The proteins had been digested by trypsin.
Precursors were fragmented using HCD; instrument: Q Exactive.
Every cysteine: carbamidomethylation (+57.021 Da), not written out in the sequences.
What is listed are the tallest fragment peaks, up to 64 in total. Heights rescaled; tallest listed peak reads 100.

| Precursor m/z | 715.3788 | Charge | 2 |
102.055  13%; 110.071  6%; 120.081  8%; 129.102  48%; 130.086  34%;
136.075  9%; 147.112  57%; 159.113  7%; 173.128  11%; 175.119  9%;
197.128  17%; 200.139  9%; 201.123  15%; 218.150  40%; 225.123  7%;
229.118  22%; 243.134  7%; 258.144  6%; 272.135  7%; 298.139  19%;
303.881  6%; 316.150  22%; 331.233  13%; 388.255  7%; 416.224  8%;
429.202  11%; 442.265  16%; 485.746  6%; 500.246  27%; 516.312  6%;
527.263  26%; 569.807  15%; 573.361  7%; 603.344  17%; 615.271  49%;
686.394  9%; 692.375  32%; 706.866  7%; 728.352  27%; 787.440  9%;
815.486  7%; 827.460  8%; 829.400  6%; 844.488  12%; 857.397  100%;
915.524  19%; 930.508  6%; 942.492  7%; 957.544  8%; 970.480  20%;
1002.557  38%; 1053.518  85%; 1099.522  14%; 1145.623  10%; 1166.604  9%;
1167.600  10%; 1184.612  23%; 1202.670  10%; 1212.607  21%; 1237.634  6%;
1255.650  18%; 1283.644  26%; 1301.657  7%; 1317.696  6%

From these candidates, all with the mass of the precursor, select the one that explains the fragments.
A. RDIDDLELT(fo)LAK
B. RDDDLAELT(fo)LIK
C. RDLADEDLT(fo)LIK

It is A, RDIDDLELT(fo)LAK.

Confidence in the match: 0.90
Annotated peaks:
- 102.055: E immonium
- 129.102: y1-H2O
- 130.086: y1-NH3
- 147.112: y1
- 200.139: y2-H2O
- 201.123: y2-NH3
- 218.150: y2
- 225.123: internal LE-H2O
- 229.118: internal DI
- 243.134: internal LE
- 272.135: b2
- 331.233: y3
- 429.202: b7++
- 442.265: y4-H2O
- 485.746: b8++
- 500.246: b4
- 573.361: y5
- 615.271: b5
- 706.866: p-NH3++
- 728.352: b6
- 815.486: y7
- 829.400: a7
- 857.397: b7
- 930.508: y8
- 942.492: a8
- 970.480: b8
- 1099.522: b9
- 1184.612: a10
- 1212.607: b10
- 1255.650: y11-H2O
- 1283.644: b11